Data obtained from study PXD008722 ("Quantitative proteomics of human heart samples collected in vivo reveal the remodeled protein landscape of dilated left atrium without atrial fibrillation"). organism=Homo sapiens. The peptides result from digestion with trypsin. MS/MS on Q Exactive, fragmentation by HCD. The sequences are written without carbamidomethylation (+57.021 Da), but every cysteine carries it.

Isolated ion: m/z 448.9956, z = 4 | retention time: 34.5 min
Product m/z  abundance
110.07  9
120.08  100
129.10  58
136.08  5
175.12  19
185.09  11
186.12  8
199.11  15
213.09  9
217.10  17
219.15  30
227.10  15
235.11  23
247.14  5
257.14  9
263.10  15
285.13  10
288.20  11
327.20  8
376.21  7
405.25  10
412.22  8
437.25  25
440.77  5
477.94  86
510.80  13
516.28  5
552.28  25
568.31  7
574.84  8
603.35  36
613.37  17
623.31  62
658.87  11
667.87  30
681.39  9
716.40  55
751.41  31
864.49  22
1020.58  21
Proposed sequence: VFDPEGKGVLKADYVR
Estimated confidence: 99%
Theoretical neutral mass: 1791.9519 Da | Error: +0.8 ppm | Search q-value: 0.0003 | Protein: Myosin regulatory light chain 2, ventricular/cardiac muscle isoform (MYL2, P10916) | Protein positions: 105-120 | Taxon: Homo sapiens | Precursor neutral mass: 1791.953 Da | Residues whose order the peaks leave open: V1-F2, G8-V9, Y14-V15
Fragment assignments: 120.08 [imm(F)], 477.94 [y(13)(3+)], 623.31 [y(5)], 716.40 [y(13)(2+)], 603.35 [y(11)(2+)], 751.41 [y(6)], 219.15 [a(2)], 667.87 [y(12)(2+)], 437.25 [y(3)], 552.28 [y(4)], 235.11 [int(FD-CO)], 864.49 [y(7)], 1020.58 [y(9)], 175.12 [y(1)], 227.10 [int(PE)], 263.10 [int(FD)], 199.11 [int(PE-CO)], 510.80 [y(9)(2+)], 658.87 [y(12)-H2O(2+)], 185.09 [int(DP-CO)], 213.09 [int(DP)], 574.84 [y(10)(2+)], 186.12 [int(GK)], 412.22 [int(PEGK)], 376.21 [y(6)(2+)], 568.31 [int(PEGKGV)], 247.14 [b(2)], 516.28 [y(14)(3+)], 136.08 [imm(Y)]